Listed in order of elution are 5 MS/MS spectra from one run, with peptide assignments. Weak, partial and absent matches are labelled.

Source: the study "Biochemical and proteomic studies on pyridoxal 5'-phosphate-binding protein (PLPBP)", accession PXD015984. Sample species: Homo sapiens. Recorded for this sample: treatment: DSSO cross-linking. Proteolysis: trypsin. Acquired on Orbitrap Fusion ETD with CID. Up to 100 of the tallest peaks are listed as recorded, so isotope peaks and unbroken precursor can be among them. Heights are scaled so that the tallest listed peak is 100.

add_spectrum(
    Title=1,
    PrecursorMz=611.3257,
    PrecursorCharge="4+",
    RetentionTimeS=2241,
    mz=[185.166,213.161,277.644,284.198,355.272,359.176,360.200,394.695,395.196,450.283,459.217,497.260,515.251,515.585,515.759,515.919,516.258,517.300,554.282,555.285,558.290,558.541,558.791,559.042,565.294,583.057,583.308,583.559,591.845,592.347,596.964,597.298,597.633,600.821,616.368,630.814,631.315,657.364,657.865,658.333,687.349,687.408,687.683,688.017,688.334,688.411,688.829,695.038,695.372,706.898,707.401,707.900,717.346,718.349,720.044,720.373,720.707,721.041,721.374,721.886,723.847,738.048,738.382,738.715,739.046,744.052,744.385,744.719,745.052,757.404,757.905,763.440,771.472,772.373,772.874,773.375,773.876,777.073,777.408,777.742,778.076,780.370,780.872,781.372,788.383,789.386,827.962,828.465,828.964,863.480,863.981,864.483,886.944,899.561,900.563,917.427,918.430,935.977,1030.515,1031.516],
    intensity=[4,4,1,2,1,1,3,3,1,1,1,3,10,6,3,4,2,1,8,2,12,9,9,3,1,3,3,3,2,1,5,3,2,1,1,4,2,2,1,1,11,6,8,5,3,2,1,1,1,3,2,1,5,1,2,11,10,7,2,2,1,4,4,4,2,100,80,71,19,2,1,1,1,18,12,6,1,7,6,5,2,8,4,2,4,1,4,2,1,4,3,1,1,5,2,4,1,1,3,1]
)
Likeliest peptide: LVAVSK[Lactyl]TKPADMVIEAYGHGQR (0.25) or LVAVSKTK[Lactyl]PADMVIEAYGHGQR (0.20) or none of these (0.55)
Too few site-determining ions to place the modification firmly.
Assigned peaks for the first candidate: 744.052: y_20+++, 744.385: y_20+++ M+1, 744.719: y_20+++ M+2, 745.052: y_20+++ M+3, 772.373: y_14++, 558.290: y_20++++, 772.874: y_14++ M+1, 720.373: y_19+++, 687.349: y_18+++, 515.251: y_14+++, 720.707: y_19+++ M+1, 558.541: y_20++++ M+1, 558.791: y_20++++ M+2, 687.683: y_18+++ M+1, 554.282: y_5, 777.073: y_21+++, 721.041: y_19+++ M+2, 515.585: y_14+++ M+1, 777.408: y_21+++ M+1, 773.375: y_14++ M+2, 777.742: y_21+++ M+2, 688.017: y_18+++ M+2, 899.561: b_8, 717.346: y_6, 185.166: a_2, 213.161: b_2, 630.814: y_11++, 788.383: y_7, 917.427: y_8, 515.919: y_14+++ M+2, 827.962: b_15++, 863.480: b_16++, 497.260: y_4, 394.695: y_7++, 583.057: y_21++++, 360.200: y_3, 706.898: b_13++, 1030.515: y_9, 583.308: y_21++++ M+1, 583.559: y_21++++ M+2, 515.759: y_9++, 688.334: y_12++, 863.981: b_16++ M+1, 559.042: y_20++++ M+3, 828.465: b_15++ M+1, 284.198: b_3, 900.563: b_8 M+1, 721.374: y_19+++ M+3, 631.315: y_11++ M+1, 657.364: b_12++, 778.076: y_21+++ M+3, 591.845: b_11++, 707.401: b_13++ M+1, 516.258: y_14+++ M+3, 555.285: y_5 M+1, 718.349: y_6 M+1, 864.483: b_16++ M+2, 763.440: b_14++, 828.964: b_15++ M+2, 771.472: b_7, 695.038: b_19+++, 565.294: y_10++, 918.430: y_8 M+1, 517.300: internal SK[Lactyl]TK, 723.847: y_13++, 658.333: y_17+++, 695.372: b_19+++ M+1, 459.217: y_8++, 789.386: y_7 M+1, 1031.516: y_9 M+1, 359.176: y_6++, 657.865: b_12++ M+1, 450.283: b_8++, 395.196: y_7++ M+1, 773.876: y_14++ M+3, 886.944: y_16++, 592.347: b_11++ M+1, 277.644: y_5++, 707.900: b_13++ M+2

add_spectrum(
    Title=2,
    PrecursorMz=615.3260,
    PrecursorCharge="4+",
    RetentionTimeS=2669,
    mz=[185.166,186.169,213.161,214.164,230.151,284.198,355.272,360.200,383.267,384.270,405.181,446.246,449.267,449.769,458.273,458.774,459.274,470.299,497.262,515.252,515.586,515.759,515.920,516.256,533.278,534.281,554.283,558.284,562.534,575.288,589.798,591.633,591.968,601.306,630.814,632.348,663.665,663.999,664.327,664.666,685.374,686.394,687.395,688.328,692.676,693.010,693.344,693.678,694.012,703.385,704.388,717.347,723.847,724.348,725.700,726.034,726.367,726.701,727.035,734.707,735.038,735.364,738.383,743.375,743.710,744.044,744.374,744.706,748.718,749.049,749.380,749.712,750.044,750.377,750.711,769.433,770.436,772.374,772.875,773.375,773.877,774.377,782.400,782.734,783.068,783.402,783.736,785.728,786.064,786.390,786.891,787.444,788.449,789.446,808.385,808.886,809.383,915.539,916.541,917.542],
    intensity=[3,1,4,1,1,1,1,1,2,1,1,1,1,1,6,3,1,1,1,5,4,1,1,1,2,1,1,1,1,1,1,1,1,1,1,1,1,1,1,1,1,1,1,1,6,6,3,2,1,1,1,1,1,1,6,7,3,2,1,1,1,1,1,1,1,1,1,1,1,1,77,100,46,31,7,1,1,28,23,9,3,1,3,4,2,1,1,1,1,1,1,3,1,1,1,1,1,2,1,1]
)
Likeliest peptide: LVAVSK[Lactyl]TKPADM[Oxidation]VIEAYGHGQR (0.20) or LVAVSKTK[Lactyl]PADM[Oxidation]VIEAYGHGQR (0.15) or none of these (0.65)
Too few site-determining ions to place the modification firmly.
Assigned peaks for the first candidate: 749.712: y_20+++ M+1, 749.380: y_20+++, 750.044: y_20+++ M+2, 750.377: y_20+++ M+3, 726.034: y_19+++ M+1, 693.010: y_18+++ M+1, 692.676: y_18+++, 725.700: y_19+++, 782.734: y_21+++ M+1, 213.161: b_2, 782.400: y_21+++, 726.367: y_19+++ M+2, 693.344: y_18+++ M+2, 185.166: a_2, 726.701: y_19+++ M+3, 783.068: y_21+++ M+2, 693.678: y_18+++ M+3, 383.267: b_4, 783.402: y_21+++ M+3, 284.198: b_3, 663.999: y_17+++ M+1, 663.665: y_17+++, 355.272: a_4, 554.283: y_5, 230.151: internal TK, 717.347: y_6, 214.164: b_2 M+1, 384.270: b_4 M+1, 470.299: b_5, 360.200: y_3, 186.169: a_2 M+1, 497.262: y_4

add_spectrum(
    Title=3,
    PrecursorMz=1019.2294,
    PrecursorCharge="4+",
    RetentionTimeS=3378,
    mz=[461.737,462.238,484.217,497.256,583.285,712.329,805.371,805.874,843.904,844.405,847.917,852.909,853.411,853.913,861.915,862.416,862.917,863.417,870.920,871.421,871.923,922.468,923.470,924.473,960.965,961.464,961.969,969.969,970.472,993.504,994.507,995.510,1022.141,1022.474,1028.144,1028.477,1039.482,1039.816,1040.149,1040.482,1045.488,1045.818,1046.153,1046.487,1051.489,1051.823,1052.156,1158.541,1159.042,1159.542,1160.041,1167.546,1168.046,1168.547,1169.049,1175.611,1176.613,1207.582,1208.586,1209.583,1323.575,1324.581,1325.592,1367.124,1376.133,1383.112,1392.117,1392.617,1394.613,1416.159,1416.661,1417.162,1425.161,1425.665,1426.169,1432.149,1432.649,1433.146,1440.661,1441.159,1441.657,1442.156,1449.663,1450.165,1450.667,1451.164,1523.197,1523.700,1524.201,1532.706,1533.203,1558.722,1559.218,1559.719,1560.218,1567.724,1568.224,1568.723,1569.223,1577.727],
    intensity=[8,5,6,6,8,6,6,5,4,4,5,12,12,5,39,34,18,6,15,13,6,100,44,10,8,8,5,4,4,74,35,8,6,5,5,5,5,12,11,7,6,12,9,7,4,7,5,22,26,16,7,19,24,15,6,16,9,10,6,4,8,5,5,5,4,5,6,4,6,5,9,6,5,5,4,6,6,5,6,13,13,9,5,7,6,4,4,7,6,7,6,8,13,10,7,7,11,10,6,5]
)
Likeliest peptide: GSDSHIYNVHYTM[Oxidation]SINGK[Lactyl]LQDGSMEIDAGNNLETFK (0.30) or none of these (0.70)
Assigned peaks: 922.468: y_8, 993.504: y_9, 923.470: y_8 M+1, 994.507: y_9 M+1, 1159.042: b_20-H2O++ M+1, 1168.046: b_20++ M+1, 1158.541: b_20-H2O++, 1167.546: b_20++, 1159.542: b_20-H2O++ M+2, 1168.547: b_20++ M+2, 1568.224: b_28-H2O++ M+1, 1568.723: b_28-H2O++ M+2, 924.473: y_8 M+2, 995.510: y_9 M+2, 461.737: y_8++, 1567.724: b_28-H2O++, 1532.706: b_27-NH3++, 1160.041: b_20-H2O++ M+3, 1051.823: b_28+++ M+1, 1569.223: b_28-H2O++ M+3, 1169.049: b_20++ M+3, 497.256: y_9++, 1533.203: b_27-NH3++ M+1, 1052.156: b_28+++ M+2, 462.238: y_8++ M+1, 1051.489: b_28+++

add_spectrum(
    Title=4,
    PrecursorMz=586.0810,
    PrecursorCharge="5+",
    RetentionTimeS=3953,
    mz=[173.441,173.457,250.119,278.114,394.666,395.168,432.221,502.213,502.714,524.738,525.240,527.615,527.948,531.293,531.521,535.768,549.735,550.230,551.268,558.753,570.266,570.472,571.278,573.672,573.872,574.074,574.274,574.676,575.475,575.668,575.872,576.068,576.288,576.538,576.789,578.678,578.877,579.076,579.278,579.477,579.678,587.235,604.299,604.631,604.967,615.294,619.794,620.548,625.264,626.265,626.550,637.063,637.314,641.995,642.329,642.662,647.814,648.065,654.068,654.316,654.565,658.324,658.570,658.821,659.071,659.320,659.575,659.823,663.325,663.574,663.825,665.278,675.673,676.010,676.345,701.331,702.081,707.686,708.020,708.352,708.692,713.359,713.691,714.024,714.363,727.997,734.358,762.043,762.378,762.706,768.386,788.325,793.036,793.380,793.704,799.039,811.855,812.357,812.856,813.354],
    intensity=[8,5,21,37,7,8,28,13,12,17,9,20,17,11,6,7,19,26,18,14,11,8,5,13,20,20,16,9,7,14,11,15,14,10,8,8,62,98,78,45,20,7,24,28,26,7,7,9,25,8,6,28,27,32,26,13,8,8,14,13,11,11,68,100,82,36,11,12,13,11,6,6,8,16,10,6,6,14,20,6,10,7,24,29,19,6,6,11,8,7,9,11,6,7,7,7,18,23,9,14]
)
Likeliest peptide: NYSPYYNTIDDLKDQIVDLTVGNNK and an aluminium ion in place of three protons (+23.958 Da), position not fixed by the fragments (0.40) or none of these (0.60)
Assigned peaks: 278.114: b_2, 641.995: y_17+++, 714.024: y_19+++ M+1, 432.221: y_4, 604.631: y_16+++ M+1, 604.967: y_16+++ M+2, 642.329: y_17+++ M+1, 625.264: b_5, 604.299: y_16+++, 713.691: y_19+++, 250.119: a_2, 527.615: y_14+++, 714.363: y_19+++ M+2, 527.948: y_14+++ M+1, 676.010: y_18+++ M+1, 642.662: y_17+++ M+2, 788.325: b_6, 531.293: y_5, 676.345: y_18+++ M+2, 626.265: b_5 M+1, 675.673: y_18+++

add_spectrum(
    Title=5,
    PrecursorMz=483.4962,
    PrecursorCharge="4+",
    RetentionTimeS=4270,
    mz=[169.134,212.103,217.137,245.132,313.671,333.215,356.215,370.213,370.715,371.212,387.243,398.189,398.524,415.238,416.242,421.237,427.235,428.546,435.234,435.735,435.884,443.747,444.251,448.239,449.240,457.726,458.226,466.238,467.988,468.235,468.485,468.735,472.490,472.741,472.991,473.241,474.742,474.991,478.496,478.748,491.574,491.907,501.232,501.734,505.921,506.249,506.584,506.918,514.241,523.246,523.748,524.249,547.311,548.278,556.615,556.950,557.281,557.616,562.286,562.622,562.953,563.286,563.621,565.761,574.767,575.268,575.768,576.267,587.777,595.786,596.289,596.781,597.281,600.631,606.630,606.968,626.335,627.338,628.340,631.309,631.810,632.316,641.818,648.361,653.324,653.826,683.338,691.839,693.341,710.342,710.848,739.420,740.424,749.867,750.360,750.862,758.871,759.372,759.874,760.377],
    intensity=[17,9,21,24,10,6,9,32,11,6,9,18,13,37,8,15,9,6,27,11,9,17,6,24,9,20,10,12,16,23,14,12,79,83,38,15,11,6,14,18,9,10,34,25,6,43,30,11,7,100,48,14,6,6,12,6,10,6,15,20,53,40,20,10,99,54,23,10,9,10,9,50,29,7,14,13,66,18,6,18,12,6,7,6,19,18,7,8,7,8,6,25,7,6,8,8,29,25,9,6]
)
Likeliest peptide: LMAVPNLFMLETVDSVK plus an aluminium ion in place of three protons (+23.958 Da), site not determined (0.90)
Assigned peaks: 523.246: y_9++, 626.335: b_6, 596.781: y_10++, 523.748: y_9++ M+1, 506.249: internal NLFM, 415.238: b_4, 758.871: y_13++, 597.281: y_10++ M+1, 759.372: y_13++ M+1, 739.420: b_7, 448.239: y_4, 245.132: b_2, 217.137: a_2, 457.726: y_8++, 653.324: y_11++, 653.826: y_11++ M+1, 627.338: b_6 M+1, 524.249: y_9++ M+2, 458.226: y_8++ M+1, 449.240: y_4 M+1, 387.243: a_4, 759.874: y_13++ M+2, 587.777: y_10-H2O++, 416.242: b_4 M+1, 710.342: y_12++, 750.862: y_13-NH3++ M+1, 750.360: y_13-NH3++, 740.424: b_7 M+1, 514.241: y_9-H2O++, 710.848: y_12++ M+1, 628.340: b_6 M+2, 749.867: y_13-H2O++, 333.215: y_3, 547.311: y_5, 760.377: y_13++ M+3, 648.361: y_6